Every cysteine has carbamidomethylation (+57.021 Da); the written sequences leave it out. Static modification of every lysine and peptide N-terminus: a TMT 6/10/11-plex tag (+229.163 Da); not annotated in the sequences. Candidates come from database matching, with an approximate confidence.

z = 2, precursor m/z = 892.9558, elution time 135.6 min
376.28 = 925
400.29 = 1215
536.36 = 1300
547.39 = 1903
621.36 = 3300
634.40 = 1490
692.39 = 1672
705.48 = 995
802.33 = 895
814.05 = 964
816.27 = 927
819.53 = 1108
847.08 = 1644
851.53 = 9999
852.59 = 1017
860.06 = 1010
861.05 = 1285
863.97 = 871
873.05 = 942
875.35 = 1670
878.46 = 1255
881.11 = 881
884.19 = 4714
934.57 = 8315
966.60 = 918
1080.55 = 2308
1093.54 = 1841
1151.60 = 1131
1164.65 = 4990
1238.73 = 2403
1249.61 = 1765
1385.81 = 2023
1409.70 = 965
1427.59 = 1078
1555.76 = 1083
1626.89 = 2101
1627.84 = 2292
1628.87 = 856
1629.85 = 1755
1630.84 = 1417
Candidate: GLFSANDWQ(+0.98)CK [0.98]
Mods: deamidation on Q9 | Elemental formula: C74[13C]8H123N17[15N]2O23S | Monoisotopic mass: 1783.8969 Da | Precursor mass error: +0.1 ppm | Share of listed intensity explained: 56% | Bond coverage: 8 of 10 | Protein: Zinc finger Ran-binding domain-containing protein 2 (ZRANB2, O95218) | Species: Homo sapiens | Precursor neutral mass: 1783.897 Da | Stretches of unproven order: G1-L2, W8-Q9
Fragment ions: 376.28 is y1 | 400.29 is b2 | 536.36 is y2 | 547.39 is b3 | 634.40 is b4 | 705.48 is b5 | 819.53 is b6 | 851.53 is y4 | 852.59 is y4 M+1 | 884.19 is precursor-18^2 | 934.57 is b7 | 966.60 is y5 | 1080.55 is y6 | 1151.60 is y7 | 1238.73 is y8 | 1249.61 is b9 | 1385.81 is y9 | 1409.70 is b10

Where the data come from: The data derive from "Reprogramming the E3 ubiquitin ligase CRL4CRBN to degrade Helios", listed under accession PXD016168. Sample from Homo sapiens. The sample: run type: fraction series; strain: Jurkat; material: cells; health: T-cell acute lymphoblastic leukemia cell line; time: 4 hours; tmt channels: vehicle (DMSO) x3, ALV1 1 µM, ALV2 1 µM; fraction: 18. Proteins were cut into peptides with trypsin. Spectra were acquired by CID fragmentation; the instrument was Orbitrap Fusion Lumos. Low-resolution MS/MS; allow 0.5 m/z on fragment masses.